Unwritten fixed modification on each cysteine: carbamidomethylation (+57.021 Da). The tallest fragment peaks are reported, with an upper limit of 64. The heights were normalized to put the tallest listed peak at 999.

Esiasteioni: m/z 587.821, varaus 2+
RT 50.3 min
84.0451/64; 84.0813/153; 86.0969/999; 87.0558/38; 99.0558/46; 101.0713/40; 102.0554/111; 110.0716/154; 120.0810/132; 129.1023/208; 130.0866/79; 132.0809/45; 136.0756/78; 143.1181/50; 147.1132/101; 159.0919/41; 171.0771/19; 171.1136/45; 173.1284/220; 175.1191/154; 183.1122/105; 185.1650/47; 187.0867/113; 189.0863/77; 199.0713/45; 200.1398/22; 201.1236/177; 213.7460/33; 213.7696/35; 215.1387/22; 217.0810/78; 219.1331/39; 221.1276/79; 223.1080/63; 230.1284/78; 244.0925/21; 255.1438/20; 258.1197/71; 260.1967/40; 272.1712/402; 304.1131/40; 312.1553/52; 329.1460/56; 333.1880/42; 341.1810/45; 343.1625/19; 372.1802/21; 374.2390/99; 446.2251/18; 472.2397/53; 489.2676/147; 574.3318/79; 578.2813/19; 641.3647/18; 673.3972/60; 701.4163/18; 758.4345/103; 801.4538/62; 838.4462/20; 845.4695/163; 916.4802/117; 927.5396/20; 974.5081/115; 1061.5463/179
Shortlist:
1) ISESGIVDNLK, 0.99
Elemental formula: C50H87N13O19
Calculated monoisotopic mass: 1173.6241 Da
Bonds covered: 9 of 10
Protein: Uncharacterized protein (DPMN_114026, A0A9D4KJ51)
Residues: 7-17
Precursor neutral mass: 1173.627 Da
Order not fixed by the main ion series: I6-V7
Peak identities: 147.1132 y1; 260.1967 y2; 374.2390 y3; 489.2676 y4; 701.4163 y6; 758.4345 y7; 845.4695 y8; 974.5081 y9; 1061.5463 y10; 201.1236 b2; 129.1023 y1-H2O; 130.0866 y1-NH3; 472.2397 y4-NH3; 183.1122 b2-H2O; 312.1553 b3-H2O; 173.1284 a2; 143.1181 GI-CO internal; 171.1136 GI internal; 189.0863 SE-CO internal; 199.0713 SE-H2O internal; 217.0810 SE internal; 304.1131 SES internal; 329.1460 VDN internal; 343.1625 DNL internal; 84.0451 E-H2O immonium; 84.0813 K-NH3 immonium; 86.0969 L/I immonium; 87.0558 N immonium; 102.0554 E immonium

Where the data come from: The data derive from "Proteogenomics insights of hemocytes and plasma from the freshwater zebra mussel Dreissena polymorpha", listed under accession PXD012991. The specimen is from Dreissena polymorpha. The sample was digested using trypsin. Data acquired on Q Exactive.